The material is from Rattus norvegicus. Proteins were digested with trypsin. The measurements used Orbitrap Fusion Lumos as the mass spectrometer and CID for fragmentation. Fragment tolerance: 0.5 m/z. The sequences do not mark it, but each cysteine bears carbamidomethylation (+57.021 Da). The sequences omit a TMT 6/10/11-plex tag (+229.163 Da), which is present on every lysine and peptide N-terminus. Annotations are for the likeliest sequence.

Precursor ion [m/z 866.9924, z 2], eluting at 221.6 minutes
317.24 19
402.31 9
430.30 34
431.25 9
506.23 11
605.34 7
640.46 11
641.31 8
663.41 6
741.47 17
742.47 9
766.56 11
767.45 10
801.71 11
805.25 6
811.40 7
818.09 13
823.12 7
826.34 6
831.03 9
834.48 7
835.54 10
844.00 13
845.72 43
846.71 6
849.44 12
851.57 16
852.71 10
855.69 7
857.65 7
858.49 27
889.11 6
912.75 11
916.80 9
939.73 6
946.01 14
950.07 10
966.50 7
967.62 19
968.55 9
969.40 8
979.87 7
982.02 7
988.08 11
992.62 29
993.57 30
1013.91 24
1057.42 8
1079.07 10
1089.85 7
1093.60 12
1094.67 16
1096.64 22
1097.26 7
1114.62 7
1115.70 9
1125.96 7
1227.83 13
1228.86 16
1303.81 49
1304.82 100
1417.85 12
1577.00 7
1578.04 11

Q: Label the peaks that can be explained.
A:
mz,ion
317.24,b1
402.31,a2
430.30,b2
431.25,b2 13C
506.23,y4
640.46,b4
741.47,b5
742.47,b5 13C
766.56,y6
967.62,b7
968.55,b7 13C
992.62,y8
1093.60,y9
1096.64,b8-18
1114.62,b8
1227.83,b9
1303.81,y11

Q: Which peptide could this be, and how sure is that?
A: SLPITPEFIPSFR
Estimated probability: 99%

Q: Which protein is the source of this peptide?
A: Complement C3 (C3, P01026), residues 517 to 529.